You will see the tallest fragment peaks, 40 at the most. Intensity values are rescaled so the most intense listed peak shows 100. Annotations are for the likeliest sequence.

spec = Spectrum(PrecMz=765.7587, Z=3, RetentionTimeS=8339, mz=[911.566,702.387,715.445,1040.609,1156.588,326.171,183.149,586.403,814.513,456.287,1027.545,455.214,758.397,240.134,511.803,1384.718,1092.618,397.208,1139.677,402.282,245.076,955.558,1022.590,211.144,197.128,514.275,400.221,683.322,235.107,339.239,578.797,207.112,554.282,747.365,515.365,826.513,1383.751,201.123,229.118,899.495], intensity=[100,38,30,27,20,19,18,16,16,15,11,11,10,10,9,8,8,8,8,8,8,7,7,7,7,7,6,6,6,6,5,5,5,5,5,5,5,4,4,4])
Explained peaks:
  402.28 y3
  515.37 y4
  586.40 y5
  715.45 y6
  814.51 y7
  911.57 y8
  456.29 y8²⁺
  1040.61 y9
  1139.68 y10
  1383.75 y12
  235.11 b2
  702.39 b6
  400.22 b7²⁺
  1027.55 b9
  514.28 b9²⁺
  1156.59 b10
  578.80 b10²⁺
  1022.59 y9-H2O
  511.80 y9-H2O²⁺
  207.11 a2
  183.15 int(PI-CO)
  197.13 int(PV)
  201.12 int(ID-CO)
  211.14 int(PI)
  229.12 int(ID)
  245.08 int(DE)
  326.17 int(PID)
  339.24 int(KPI)
  397.21 int(PVEA)
  455.21 int(PIDE)
  554.28 int(PIDEV)
  683.32 int(PIDEVE)
Ranking:
- FSEKPIPIDEVEPVEAIVKR: almost certain
PTMs: none; Monoisotopic mass: 2294.2522 Da; Matched intensity: 89%; Backbone bonds with an ion: 13 of 19; From protein: Glutamate synthase [NADPH] large chain (gltB, Q8KFC6); Position in protein: 868-887; Observed mass: 2294.254 Da; Order taken from the database: F1-S2, E3-I6, V18-R20

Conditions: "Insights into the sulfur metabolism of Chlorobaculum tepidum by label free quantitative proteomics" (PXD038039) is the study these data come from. Derived from Chlorobaculum tepidum TLS. Protease: trypsin. The experiment used HCD for fragmentation.